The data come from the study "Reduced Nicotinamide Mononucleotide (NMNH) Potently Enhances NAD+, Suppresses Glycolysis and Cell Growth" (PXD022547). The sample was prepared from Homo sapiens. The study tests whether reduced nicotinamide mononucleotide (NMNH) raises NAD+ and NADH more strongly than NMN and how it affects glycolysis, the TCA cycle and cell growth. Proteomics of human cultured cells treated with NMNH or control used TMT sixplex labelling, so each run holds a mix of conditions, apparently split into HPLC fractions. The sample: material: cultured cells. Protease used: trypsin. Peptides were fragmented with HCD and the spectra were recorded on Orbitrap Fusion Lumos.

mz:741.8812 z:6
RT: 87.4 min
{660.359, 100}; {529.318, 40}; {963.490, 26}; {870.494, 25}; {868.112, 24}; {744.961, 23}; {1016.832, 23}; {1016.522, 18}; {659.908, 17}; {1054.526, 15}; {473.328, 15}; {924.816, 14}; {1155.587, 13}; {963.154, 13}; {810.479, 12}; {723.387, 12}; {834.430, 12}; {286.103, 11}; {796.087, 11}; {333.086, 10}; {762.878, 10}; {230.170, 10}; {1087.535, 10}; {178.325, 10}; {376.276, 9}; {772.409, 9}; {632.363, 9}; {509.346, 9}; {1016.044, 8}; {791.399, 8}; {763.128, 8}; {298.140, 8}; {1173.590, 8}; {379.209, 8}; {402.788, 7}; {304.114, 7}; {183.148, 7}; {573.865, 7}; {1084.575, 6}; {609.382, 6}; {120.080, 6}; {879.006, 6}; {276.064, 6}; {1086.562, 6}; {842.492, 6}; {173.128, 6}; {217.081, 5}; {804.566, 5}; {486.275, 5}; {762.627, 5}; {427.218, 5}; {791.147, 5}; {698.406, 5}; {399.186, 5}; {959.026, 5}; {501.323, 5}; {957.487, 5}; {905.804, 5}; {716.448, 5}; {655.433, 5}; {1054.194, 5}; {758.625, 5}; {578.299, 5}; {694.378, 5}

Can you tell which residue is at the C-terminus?
Lysine, i.e. K.

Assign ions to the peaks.
ion	m/z
immonium F	120.080
int(TD)	217.081
intact tag	230.170
int(C(+57.02)D)	276.064
int(TDS-H2O)	286.103
int(TDS)	304.114
int(C(+57.02)DG)	333.086
y1	376.276
y3^2	402.788
int(PLTD)	427.218
a3	501.323
y5^2	509.346
b3	529.318
y6^2	573.865
y7^2	609.382
a4	632.363
y8^2	659.908
b4	660.359
y9^2	716.448
y15^3	723.387
y10^2	744.961
y16^3	772.409
y17^3	796.087
y3	804.566
y11^2	810.479
y18^3	834.430
y19^3	868.112
b6	870.494
y12^2	879.006
y20^3	905.804
y21^3	924.816
y13^2	959.026
y22^3	963.154
y22^3+i	963.490
y14^2	1016.044
y24^3	1054.194
y24^3+i	1054.526
y15^2	1084.575
b8	1086.562
b9-H2O	1155.587
b9	1173.590

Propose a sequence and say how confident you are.
(+229.16)-IGEMPLTDSILC(+57.02)DGLTDAFHNC(+57.02)HMGITAENVAK(+229.16)K(+229.16)
Assignment confidence: 0.99

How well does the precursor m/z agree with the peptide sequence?
Theory gives m/z 741.8816; the error is then -0.6 ppm.

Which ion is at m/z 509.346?
m/z 509.346 represents y5^2, namely the last 5 residues (NVAKK), charge 2+.